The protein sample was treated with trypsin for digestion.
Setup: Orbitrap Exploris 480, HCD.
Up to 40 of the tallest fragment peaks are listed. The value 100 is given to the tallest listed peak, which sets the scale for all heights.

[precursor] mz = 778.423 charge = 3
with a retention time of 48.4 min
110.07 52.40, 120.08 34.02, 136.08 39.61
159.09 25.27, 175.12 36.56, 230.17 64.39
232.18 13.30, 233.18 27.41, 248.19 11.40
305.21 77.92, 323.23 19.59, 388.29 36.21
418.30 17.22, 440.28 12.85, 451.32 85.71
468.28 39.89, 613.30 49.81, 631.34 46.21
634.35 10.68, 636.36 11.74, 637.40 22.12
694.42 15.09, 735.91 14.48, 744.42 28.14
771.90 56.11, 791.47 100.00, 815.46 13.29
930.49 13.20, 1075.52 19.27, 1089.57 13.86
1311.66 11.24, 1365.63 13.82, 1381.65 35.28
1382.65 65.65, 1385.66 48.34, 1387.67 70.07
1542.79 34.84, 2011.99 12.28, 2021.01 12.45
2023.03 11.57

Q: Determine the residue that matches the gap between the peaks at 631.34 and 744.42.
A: A residue mass of 113.08, that of leucine or isoleucine (L/I), matches the observed gap of 113.08.

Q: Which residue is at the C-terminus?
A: Lysine (K).

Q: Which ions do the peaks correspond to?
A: 451.32: y_1 +K(+304.21), 637.40: y_2 +W, 694.42: y_3 +G, 791.47: y_4 +P, 468.28: b_1 +(+304.21)-Y, 631.34: b_2 +Y, 744.42: b_3 +I, 815.46: b_4 +A, 930.49: b_5 +D, 1542.79: b_10, 771.90: b_10++, 440.28: a_1, 136.08: immonium Y, 159.09: immonium W, 305.21: whole tag

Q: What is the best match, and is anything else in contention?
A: (+304.21)-YYIADRLNNDPGWK(+304.21)
Probability correct: 0.99

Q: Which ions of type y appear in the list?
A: y1, y2, y3 and y4.

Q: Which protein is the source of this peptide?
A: 5'-3' exoribonuclease 2 (XRN2, Q9H0D6), residues 176 to 189.

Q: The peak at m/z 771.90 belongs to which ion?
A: Peak at m/z 771.90, assigned b_10++: the first 10 residues (YYIADRLNND), charge 2+.

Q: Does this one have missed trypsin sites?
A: 1, namely after R6.